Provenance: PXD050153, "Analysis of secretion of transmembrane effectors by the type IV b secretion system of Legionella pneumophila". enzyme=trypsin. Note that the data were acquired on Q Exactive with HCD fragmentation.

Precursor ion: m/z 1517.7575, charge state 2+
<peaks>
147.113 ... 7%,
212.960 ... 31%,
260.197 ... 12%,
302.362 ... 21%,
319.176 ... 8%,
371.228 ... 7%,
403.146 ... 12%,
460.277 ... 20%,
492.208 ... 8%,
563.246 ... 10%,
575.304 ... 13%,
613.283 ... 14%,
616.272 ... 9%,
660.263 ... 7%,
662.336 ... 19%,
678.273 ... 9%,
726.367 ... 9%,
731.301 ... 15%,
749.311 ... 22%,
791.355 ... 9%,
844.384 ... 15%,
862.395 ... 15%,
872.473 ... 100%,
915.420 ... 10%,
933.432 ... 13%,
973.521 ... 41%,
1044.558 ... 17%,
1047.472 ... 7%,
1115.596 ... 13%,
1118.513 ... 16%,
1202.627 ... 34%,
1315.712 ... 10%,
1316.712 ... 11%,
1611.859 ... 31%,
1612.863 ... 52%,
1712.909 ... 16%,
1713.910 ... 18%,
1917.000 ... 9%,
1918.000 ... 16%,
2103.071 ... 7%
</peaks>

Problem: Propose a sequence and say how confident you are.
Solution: AAGFTDADLANAGFTPAQISAATPLSDAEIK, confident

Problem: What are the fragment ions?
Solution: 147.113: y1 +K, 260.197: y2 +I, 460.277: y4 +AE, 575.304: y5 +D, 662.336: y6 +S, 872.473: y8 +PL, 973.521: y9 +T, 1044.558: y10 +A, 1115.596: y11 +A, 1202.627: y12 +S, 1315.712: y13 +I, 1611.859: y16 +PAQ, 1712.909: y17 +T, 1917.000: y19 +GF, 563.246: b6, 749.311: b8 +AD, 862.395: b9 +L, 933.432: b10 +A, 1047.472: b11 +N, 1118.513: b12 +A, 371.228: y3-H2O, 616.272: b7-H2O, 731.301: b8-H2O, 844.384: b9-H2O, 915.420: b10-H2O, 403.146: int TDAD, 613.283: int PLSDAE, 1316.712: y13+i, 1612.863: y16+i, 1713.910: y17+i, 1918.000: y19+i

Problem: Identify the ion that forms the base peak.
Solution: Peak at m/z 872.473, assigned y8: the last 8 residues (PLSDAEIK), charge 1+.

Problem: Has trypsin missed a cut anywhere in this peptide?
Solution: It has none.

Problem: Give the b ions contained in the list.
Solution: b6, b8, b9, b10, b11 and b12.